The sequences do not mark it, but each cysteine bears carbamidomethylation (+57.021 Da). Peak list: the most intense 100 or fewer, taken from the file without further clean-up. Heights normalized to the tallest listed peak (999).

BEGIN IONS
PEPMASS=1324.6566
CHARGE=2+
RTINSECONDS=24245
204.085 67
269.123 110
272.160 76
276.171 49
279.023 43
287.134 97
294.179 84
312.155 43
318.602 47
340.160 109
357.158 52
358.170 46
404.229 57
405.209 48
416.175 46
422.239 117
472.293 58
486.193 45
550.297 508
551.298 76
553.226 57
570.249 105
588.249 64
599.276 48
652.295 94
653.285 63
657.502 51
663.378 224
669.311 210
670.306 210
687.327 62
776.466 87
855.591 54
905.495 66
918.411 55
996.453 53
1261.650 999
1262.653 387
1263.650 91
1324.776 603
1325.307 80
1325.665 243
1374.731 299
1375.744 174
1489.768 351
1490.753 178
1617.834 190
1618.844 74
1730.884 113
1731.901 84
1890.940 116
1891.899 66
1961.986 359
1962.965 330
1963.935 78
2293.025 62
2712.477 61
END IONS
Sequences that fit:
1) ANTAETVACLQDLPMQELLGAQFK (0.99)
Molecular formula: C114H186N30O38S2
Intensity explained: 71%
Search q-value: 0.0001
Observed mass: 2647.299 Da
Stretches of unproven order: A1-T3, E5-T6, P14-Q16, G20-A21, F23-K24
Ion assignments: 269.123 is b3-H2O, 272.160 is internal TVA, 276.171 is y2-H2O, 287.134 is b3, 294.179 is y2, 340.160 is b4-H2O, 357.158 is internal PMQ, 358.170 is b4, 404.229 is y3-H2O, 405.209 is y3-NH3, 416.175 is internal NTAE, 422.239 is y3, 550.297 is y5, 551.298 is y5 isotope, 570.249 is b6-H2O, 588.249 is b6, 663.378 is y6, 669.311 is b7-H2O, 670.306 is b7-NH3, 687.327 is b7, 776.466 is y7, 905.495 is y8, 918.411 is b9, 1261.650 is y11, 1262.653 is y11 isotope, 1263.650 is y11 2nd isotope, 1374.731 is y12, 1375.744 is y12 isotope, 1489.768 is y13, 1617.834 is y14, 1618.844 is y14 isotope, 1730.884 is y15, 1731.901 is y15 isotope, 1890.940 is y16, 1961.986 is y17

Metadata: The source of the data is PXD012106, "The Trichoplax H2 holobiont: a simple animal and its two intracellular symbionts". Taxon: Trichoplax sp. H2. Sample details: material: whole animals. For digestion, trypsin was used. Acquisition: HCD on Q Exactive.